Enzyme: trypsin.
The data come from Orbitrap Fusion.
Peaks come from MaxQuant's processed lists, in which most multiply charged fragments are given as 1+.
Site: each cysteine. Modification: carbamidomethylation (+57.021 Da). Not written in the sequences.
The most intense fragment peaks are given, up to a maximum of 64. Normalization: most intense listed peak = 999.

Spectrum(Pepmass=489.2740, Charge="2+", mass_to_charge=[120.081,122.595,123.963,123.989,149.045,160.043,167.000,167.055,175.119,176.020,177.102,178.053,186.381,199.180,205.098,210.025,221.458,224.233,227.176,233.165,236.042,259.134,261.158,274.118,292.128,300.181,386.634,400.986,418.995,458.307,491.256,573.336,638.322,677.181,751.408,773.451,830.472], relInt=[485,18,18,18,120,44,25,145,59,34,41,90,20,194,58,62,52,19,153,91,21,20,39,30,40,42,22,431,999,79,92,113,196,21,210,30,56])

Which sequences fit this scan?
FGSLDGIIR
Conf.: 0.99

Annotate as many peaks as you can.
y1+ at 175.119, y4+ at 458.307, y5+ at 573.336, y7+ at 773.451, y8+ at 830.472, b2+ at 205.098, b3+ at 292.128, b3-H2O+ at 274.118, a2+ at 177.102, imm. F at 120.081